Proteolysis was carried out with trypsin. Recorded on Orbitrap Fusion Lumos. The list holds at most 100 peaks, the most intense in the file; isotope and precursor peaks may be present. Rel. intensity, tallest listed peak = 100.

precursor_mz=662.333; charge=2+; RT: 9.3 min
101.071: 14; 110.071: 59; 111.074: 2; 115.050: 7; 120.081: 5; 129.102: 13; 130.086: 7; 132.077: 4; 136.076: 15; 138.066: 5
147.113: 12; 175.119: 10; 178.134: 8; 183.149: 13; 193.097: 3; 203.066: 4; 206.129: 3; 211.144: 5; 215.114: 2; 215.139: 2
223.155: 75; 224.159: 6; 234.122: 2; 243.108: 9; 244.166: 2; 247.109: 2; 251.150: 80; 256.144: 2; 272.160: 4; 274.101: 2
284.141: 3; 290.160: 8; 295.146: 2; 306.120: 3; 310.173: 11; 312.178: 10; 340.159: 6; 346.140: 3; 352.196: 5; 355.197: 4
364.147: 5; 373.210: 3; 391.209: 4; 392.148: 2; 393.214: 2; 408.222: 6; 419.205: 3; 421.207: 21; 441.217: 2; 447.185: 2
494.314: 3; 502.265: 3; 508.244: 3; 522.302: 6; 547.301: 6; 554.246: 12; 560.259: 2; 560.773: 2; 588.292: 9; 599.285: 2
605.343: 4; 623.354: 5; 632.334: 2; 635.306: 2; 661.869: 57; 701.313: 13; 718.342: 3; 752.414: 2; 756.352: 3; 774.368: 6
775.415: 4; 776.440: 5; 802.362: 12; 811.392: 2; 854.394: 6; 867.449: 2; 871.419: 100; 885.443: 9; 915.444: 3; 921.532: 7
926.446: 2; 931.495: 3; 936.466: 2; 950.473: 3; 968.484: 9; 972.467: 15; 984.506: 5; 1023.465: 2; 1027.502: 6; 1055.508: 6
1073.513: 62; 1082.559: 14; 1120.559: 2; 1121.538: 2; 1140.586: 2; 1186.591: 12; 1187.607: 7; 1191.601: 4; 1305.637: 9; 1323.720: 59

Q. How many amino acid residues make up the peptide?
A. It contains 11 residues.

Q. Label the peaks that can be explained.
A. 175.12 [y1], 312.18 [y2], 441.22 [y3], 588.29 [y4], 774.37 [y5], 871.42 [y6], 984.51 [y7], 115.05 [b2], 243.11 [b3], 340.16 [b4], 756.35 [y5-18], 854.39 [y6-17], 1191.60 [y9-18], 215.11 [a3], 101.07 [Q immonium], 110.07 [H immonium], 120.08 [F immonium], 111.07 [H immonium M+1]

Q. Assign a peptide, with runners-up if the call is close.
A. GGQPLPWFEHR, 99%

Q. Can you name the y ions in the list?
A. y1, y2, y3, y4, y5, y6 and y7.